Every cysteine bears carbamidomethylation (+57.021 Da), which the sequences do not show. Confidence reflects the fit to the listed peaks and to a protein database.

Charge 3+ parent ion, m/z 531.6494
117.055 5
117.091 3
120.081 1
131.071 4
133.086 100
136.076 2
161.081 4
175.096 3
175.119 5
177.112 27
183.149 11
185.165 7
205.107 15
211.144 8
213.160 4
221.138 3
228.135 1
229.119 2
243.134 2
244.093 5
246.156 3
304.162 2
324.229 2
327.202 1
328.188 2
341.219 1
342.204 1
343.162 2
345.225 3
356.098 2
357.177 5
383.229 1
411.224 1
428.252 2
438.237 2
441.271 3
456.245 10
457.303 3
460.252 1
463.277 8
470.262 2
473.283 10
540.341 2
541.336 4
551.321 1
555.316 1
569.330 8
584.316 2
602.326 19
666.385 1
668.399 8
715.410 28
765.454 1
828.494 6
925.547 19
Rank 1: LVQDLVPILEQVAR
Match confidence: confident
Modifications: none; Monoisotopic mass: 1591.9297 Da; Precursor error: -2.1 ppm; Share of listed intensity explained: 43%; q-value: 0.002; Protein match: Chaperonin GroEL 1 (groEL1, Q05972); Residues: 228-241; Organism: Synechocystis sp.
Ion assignments:
y1	175.119
a2	185.165
b2	213.160
y2	246.156
internal PIL	324.229
internal DLV	328.188
b3	341.219
internal VQD	343.162
y3	345.225
internal QDL	357.177
a4	428.252
b4-H2O	438.237
b4	456.245
y8 2+	463.277
internal LEQV	470.262
y4	473.283
a5	541.336
b5-H2O	551.321
b5	569.330
y5-H2O	584.316
y5	602.326
b6	668.399
y6	715.410
b7	765.454
y7	828.494
y8	925.547

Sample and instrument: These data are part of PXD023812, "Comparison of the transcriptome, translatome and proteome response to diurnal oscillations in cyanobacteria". Biological source: Synechocystis sp. PCC 6803 substr. GT-I. Experimental condition: strain: PCC 6803 substrain GT-I; material: cells; medium: BG-11; setting: turbidostat photobioreactor, artificial day-night light regime, 7% CO2. The protease used was trypsin. Run on Q Exactive HF, fragmented with HCD.